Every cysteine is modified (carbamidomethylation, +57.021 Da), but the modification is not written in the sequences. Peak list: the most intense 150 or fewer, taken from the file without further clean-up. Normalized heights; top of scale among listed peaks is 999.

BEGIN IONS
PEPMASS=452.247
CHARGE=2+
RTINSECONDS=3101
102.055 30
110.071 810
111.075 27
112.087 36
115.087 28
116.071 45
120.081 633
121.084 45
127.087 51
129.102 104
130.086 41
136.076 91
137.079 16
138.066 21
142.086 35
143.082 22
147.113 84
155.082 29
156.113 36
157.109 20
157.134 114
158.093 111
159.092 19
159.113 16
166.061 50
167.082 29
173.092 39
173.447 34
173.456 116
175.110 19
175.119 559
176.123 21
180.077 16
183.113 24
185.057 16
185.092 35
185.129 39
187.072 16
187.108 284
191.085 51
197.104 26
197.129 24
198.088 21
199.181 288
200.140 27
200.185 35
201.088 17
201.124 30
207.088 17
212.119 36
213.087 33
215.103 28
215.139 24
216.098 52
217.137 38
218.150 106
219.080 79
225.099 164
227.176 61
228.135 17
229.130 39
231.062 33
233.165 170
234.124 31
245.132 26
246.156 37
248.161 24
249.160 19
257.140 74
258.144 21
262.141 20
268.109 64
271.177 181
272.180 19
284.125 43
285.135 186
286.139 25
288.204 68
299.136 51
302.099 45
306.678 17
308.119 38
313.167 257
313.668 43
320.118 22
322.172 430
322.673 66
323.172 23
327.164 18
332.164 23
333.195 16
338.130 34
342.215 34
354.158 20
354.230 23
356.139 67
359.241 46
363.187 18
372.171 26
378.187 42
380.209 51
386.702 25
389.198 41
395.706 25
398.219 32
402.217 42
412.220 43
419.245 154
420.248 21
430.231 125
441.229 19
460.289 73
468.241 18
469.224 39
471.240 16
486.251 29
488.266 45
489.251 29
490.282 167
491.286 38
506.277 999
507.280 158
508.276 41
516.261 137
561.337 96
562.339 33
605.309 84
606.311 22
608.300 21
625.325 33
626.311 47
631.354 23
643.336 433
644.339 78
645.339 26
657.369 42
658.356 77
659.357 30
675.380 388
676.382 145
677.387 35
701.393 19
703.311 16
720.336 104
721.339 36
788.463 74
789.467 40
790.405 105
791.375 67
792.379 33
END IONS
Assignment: LFHSMLR (0.99)
Intensity explained: 57% | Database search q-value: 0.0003 | From protein: Putative iron-sulfur cluster-binding protein (HMPREF0397_1653, D5REL8) | Location: 413-419 | Order not fixed by the main ion series: none
Peak assignments:
* 110.07 = immonium H
* 111.08 = immonium H iso1
* 112.09 = immonium R-NH3
* 120.08 = immonium F
* 121.08 = immonium F iso1
* 157.11 = y1-H2O
* 158.09 = y1-NH3
* 175.12 = y1
* 176.12 = y1 iso1
* 191.09 = int SM-CO
* 197.10 = int HS-CO
* 207.09 = int HS-H2O
* 219.08 = int SM
* 225.10 = int HS
* 233.17 = a2
* 234.12 = b4-H2O^2+
* 245.13 = y4-NH3^2+
* 257.14 = int FH-CO
* 258.14 = int FH-CO iso1
* 271.18 = y2-NH3
* 272.18 = y2-NH3 iso1
* 285.14 = int FH
* 286.14 = int FH iso1
* 288.20 = y2
* 313.17 = y5-H2O^2+
* 313.67 = y5-H2O^2+ iso1
* 322.17 = y5^2+
* 322.67 = y5^2+ iso1
* 323.17 = y5^2+ iso2
* 332.16 = int SML
* 338.13 = int HSM-H2O
* 354.16 = int FHS-H2O
* 356.14 = int HSM
* 372.17 = int FHS
* 380.21 = b3-H2O
* 386.70 = y6-H2O^2+
* 395.71 = y6^2+
* 398.22 = b3
* 402.22 = y3-NH3
* 419.25 = y3
* 420.25 = y3 iso1
* 469.22 = int HSML
* 488.27 = y4-H2O
* 489.25 = y4-NH3
* 506.28 = y4
* 507.28 = y4 iso1
* 625.33 = y5-H2O
* 626.31 = y5-NH3
* 643.34 = y5
* 644.34 = y5 iso1
* 645.34 = y5 iso2
* 790.41 = y6
Probably mixed in: LLNTTLAR (2+, m/z 451.28): b2 227.18, y2 246.16, y3 359.24, y4 460.29, y5 561.34, y6 675.38, y7 788.46

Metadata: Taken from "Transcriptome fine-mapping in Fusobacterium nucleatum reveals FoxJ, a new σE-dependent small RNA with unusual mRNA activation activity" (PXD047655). Taxonomy: Fusobacterium nucleatum subsp. nucleatum ATCC 23726. Sample conditions: strain: ATCC 23726; material: cells; genome: NZ_CP028109.1. The sample was digested using trypsin. The spectra come from Orbitrap Fusion, and fragmentation was by HCD.